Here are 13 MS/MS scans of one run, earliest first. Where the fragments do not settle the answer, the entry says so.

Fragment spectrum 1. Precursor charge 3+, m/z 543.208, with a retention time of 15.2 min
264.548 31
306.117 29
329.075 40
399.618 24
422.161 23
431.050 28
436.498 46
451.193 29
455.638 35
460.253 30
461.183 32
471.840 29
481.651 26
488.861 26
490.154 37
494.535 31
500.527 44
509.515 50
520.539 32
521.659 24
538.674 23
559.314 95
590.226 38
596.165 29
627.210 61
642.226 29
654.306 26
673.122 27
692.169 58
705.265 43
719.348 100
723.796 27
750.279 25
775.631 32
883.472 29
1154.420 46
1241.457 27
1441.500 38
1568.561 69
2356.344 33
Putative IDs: {"ANGEHEFAC(cam)VQGQK and an iron(III) ion in place of three protons (+52.911 Da), position not fixed by the fragments": "about even, 40%"}
Fragment ions: [(719.348, "y6"), (559.314, "y5"), (460.253, "y4")]

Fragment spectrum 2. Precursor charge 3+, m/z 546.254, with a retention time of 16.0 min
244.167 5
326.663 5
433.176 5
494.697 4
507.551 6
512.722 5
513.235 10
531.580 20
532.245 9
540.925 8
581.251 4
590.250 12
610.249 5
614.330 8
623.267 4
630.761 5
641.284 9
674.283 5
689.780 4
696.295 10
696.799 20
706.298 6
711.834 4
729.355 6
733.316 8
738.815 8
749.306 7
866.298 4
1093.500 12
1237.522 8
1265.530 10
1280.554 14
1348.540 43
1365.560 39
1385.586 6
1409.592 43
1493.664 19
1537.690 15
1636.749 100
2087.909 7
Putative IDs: {"VKETPSLDDAGNQPK plus a calcium ion in place of two protons (+37.947 Da), site not determined": "highly likely, 90%"}
Fragment ions: [(1636.749, "p"), (1409.592, "y13"), (1537.690, "y14"), (1280.554, "y12"), (590.250, "y11 2+"), (513.235, "y14 3+"), (696.295, "y13-H2O 2+"), (1265.530, "b12"), (614.330, "y6"), (729.355, "y7"), (244.167, "y2"), (581.251, "y11-H2O 2+")]

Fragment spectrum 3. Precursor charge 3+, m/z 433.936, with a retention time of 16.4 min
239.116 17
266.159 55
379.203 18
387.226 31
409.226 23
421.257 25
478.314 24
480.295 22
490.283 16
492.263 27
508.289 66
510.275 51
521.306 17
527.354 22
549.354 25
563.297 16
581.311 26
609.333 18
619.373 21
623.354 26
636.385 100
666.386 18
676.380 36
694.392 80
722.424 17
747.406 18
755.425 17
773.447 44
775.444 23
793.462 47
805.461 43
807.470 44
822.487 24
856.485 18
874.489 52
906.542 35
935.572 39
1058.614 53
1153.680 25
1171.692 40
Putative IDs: not identified

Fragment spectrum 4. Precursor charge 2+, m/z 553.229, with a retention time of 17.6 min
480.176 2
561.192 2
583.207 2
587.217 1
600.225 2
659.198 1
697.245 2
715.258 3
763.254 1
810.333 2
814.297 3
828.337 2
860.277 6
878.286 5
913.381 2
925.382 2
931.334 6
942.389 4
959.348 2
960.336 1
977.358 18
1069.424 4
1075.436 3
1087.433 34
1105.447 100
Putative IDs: {"YNIDDSNVK with a calcium ion in place of two protons (+37.947 Da) (unlocalised)": "about even, 40%"}
Fragment ions: [(1105.447, "p"), (860.277, "b7"), (942.389, "y8"), (715.258, "y6"), (828.337, "y7"), (600.225, "y5"), (810.333, "y7-H2O"), (959.348, "b8"), (583.207, "y5-NH3"), (697.245, "y6-H2O"), (659.198, "b5")]

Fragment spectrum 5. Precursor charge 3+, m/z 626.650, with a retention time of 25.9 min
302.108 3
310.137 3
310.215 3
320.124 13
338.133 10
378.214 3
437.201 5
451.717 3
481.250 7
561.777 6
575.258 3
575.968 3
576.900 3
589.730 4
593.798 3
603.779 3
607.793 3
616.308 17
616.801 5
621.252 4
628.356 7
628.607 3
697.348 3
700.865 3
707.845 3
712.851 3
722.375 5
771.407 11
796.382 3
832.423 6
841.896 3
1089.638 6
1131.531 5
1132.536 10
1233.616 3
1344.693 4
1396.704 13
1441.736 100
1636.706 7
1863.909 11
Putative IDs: {"SSYVPLVANDSAENK(cam)AR": "less likely, 35%"}
Fragment ions: [(1441.736, "y13"), (616.308, "y11 2+"), (320.124, "b3-H2O"), (338.133, "b3"), (1132.536, "y10"), (832.423, "y7"), (437.201, "b4"), (1344.693, "y12"), (310.137, "a3"), (607.793, "y11-NH3 2+"), (712.851, "y13-NH3 2+")]

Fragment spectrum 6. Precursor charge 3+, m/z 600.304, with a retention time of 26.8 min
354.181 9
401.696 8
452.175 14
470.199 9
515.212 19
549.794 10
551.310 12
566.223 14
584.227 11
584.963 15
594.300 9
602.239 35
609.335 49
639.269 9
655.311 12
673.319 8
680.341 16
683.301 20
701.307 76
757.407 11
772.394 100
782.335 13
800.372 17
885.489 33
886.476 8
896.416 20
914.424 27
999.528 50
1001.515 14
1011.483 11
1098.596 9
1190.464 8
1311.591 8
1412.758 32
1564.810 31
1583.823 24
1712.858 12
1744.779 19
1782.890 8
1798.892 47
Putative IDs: {"SES(-h2o)TTNVVNIYGNYKK": "about even, 40%", "S(-h2o)ESTTNVVNIYGNYKK": "less likely, 25%", "SE(-h2o)STTNVVNIYGNYKK": "less likely, 20%"}
Same sequence; the site is what is uncertain.
Fragment ions for the leading candidate: [(772.394, "y6"), (701.307, "b7"), (999.528, "y8"), (609.335, "y5"), (1798.892, "p"), (602.239, "b6"), (885.489, "y7"), (1412.758, "y12"), (1564.810, "y14-H2O"), (914.424, "b9"), (896.416, "b9-H2O"), (683.301, "b7-H2O"), (800.372, "b8"), (584.227, "b6-H2O"), (757.407, "y13 2+"), (549.794, "y9 2+"), (594.300, "p-H2O 3+"), (1098.596, "y9"), (673.319, "a7")]

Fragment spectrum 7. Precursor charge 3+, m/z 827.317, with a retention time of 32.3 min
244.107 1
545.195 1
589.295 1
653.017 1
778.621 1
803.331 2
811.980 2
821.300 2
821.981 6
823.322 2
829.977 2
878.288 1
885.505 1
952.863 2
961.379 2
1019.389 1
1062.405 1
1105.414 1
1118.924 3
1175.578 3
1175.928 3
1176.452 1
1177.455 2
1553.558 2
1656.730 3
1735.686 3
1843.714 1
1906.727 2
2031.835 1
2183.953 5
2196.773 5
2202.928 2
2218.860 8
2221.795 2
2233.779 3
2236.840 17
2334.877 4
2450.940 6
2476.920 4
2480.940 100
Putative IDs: no reliable match

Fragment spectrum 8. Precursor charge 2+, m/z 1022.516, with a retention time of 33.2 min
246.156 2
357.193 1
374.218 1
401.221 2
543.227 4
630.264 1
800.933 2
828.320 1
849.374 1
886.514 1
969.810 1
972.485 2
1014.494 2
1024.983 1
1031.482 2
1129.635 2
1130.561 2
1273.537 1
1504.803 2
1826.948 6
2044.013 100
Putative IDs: {"GC(cam)PEVSSQALEDLK(cam)VQAR": "about even, 40%"}
Fragment ions: [(2044.013, "p"), (1826.948, "y16"), (543.227, "b5"), (246.156, "y2"), (800.933, "y14 2+"), (1273.537, "b12"), (828.320, "b8-NH3"), (357.193, "y3-NH3"), (886.514, "y7"), (374.218, "y3"), (630.264, "b6")]

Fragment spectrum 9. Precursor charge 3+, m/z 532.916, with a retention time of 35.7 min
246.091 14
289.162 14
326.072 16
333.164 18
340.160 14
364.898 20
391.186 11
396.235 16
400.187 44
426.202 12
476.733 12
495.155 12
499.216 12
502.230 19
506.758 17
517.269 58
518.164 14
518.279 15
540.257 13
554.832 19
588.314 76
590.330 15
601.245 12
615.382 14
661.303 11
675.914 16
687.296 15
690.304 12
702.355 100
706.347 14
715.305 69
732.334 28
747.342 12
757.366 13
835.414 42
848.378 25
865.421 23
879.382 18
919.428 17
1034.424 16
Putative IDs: {"NN(deam)GIFNAYNAVENR": "more likely than not, 80%", "N(deam)NGIFNAYNAVENR": "less likely, 15%"}
Same sequence; the site is what is uncertain.
Fragment ions for the leading candidate: [(702.355, "y6"), (588.314, "y5"), (715.305, "b7-NH3"), (517.269, "y4"), (400.187, "b4"), (732.334, "b7"), (848.378, "y7-NH3"), (865.421, "y7"), (919.428, "y8-NH3"), (289.162, "y2"), (661.303, "b6")]

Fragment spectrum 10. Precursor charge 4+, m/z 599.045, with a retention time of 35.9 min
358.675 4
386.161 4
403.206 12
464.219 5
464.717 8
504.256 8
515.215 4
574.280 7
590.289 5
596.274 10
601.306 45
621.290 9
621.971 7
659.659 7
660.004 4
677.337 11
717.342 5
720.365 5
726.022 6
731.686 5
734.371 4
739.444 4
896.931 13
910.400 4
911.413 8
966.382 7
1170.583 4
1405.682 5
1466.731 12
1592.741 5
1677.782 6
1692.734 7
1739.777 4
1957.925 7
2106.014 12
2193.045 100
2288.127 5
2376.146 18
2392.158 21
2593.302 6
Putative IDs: no confident match

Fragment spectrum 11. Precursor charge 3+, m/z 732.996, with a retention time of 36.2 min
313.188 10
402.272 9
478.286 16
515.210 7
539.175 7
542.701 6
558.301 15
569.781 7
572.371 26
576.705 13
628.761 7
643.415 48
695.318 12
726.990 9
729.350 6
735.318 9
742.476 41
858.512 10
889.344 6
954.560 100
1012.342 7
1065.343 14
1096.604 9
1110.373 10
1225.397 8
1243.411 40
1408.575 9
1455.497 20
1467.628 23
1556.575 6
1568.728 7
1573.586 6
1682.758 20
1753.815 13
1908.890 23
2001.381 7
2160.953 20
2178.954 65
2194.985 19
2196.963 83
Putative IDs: {"DGDGVADKDDAC(cam)PDVAGLAALK + an aluminium ion in place of three protons (+23.958 Da) (site open)": "about even, 40%"}
Fragment ions: [(954.560, "y10"), (2196.963, "p"), (643.415, "y7"), (742.476, "y8"), (1243.411, "b12"), (572.371, "y6"), (1682.758, "y16"), (1455.497, "b14"), (1753.815, "y17"), (313.188, "internal AGLA"), (726.990, "p-H2O 3+"), (402.272, "y4"), (1225.397, "b12-H2O"), (1012.342, "b10"), (515.210, "b6"), (889.344, "b18-H2O 2+")]

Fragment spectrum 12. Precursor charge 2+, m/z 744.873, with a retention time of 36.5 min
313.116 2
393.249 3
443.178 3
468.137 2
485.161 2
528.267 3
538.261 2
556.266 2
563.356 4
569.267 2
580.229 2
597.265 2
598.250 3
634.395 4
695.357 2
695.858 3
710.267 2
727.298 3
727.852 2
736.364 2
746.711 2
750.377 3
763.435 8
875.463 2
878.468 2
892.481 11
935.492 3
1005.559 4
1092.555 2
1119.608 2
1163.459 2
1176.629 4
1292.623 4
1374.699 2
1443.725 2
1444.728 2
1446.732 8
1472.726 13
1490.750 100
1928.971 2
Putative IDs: {"NS(-h2o)EGNLEEAGLFVK": "about even, 55%", "NSE(-h2o)GNLEEAGLFVK": "less likely, 35%"}
Same sequence; the site is what is uncertain.
Fragment ions for the leading candidate: [(892.481, "y8"), (763.435, "y7"), (1005.559, "y9"), (1176.629, "y11"), (634.395, "y6"), (563.356, "y5"), (393.249, "y3"), (1119.608, "y10"), (313.116, "b3"), (736.364, "p-NH3 2+"), (597.265, "b6"), (569.267, "a6"), (875.463, "y8-NH3"), (1374.699, "y13")]

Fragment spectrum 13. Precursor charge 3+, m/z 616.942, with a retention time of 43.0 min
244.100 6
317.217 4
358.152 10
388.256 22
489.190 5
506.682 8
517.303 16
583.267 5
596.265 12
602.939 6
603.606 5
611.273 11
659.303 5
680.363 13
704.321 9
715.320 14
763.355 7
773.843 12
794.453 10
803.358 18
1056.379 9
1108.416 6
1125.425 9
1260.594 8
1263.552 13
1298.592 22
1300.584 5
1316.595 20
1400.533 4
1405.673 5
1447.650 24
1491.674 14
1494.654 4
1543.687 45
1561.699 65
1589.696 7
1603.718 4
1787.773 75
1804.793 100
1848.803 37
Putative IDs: {"GWNMGGTAQELYEAGIK with an aluminium ion in place of three protons (+23.958 Da) (unlocalised)": "highly likely, 90%"}
Fragment ions: [(388.256, "y4"), (803.358, "y15 2+"), (517.303, "y5"), (1491.674, "y14"), (680.363, "y6"), (611.273, "p-NH3 3+"), (358.152, "b3"), (1056.379, "b10"), (489.190, "b4"), (317.217, "y3")]

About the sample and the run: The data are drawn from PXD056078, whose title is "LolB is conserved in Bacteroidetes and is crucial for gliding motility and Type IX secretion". The sample analysed here came from Flavobacterium johnsoniae. The sample was digested using trypsin. Instrument for these spectra: timsTOF Pro.